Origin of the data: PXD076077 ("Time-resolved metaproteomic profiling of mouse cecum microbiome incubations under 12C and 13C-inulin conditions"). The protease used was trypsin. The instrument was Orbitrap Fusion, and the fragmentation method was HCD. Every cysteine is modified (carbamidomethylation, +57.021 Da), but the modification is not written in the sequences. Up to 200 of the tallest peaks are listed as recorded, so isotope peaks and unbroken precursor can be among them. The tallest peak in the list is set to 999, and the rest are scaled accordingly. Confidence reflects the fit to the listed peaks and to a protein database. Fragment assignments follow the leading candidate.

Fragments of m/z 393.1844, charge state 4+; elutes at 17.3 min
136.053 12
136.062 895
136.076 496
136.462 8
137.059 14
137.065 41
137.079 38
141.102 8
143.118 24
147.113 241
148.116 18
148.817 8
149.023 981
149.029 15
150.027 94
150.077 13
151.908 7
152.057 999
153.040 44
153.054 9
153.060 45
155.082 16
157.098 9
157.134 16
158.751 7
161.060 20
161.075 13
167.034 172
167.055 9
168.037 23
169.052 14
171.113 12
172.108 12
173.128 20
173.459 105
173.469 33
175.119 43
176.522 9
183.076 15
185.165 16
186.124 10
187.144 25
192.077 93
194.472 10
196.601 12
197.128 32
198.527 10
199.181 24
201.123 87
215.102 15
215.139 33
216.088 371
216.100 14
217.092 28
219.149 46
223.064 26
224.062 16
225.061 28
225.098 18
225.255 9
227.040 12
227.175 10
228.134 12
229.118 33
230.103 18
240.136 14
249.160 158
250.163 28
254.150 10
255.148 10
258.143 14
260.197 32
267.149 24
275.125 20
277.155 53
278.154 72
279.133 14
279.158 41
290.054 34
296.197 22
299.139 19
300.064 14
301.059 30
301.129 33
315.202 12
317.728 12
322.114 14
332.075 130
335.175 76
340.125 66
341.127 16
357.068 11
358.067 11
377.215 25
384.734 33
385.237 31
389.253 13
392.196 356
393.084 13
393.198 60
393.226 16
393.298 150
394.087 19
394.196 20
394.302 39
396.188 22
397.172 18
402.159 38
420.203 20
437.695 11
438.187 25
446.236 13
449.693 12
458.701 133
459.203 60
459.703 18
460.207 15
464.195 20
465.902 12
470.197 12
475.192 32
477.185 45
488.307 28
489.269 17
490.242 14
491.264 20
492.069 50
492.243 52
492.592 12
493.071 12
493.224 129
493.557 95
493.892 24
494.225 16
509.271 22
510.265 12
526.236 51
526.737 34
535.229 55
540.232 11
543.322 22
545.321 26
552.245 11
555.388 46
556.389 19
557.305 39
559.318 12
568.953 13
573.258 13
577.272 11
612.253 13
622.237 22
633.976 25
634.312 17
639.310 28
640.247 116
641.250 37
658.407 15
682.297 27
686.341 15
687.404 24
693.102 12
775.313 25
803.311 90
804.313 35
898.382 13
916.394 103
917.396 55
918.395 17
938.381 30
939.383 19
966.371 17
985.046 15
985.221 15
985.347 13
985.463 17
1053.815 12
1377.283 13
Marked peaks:
imm(Y)	136.076
y1	147.113
y1 M+1	148.116
y4++	196.601
a2	249.160
a2 M+1	250.163
b2	277.155
y2	278.154
y3	335.175
b7-H2O++	449.693
b7++	458.701
b7++ M+1	459.203
b7++ M+2	459.703
b7++ M+3	460.207
y5	491.264
b8++	540.232
b4	577.272
b7-H2O	898.382
b7	916.394
b7 M+1	917.396
b7 M+2	918.395
Ranking:
* IYYHHSDYVGGMK (80%)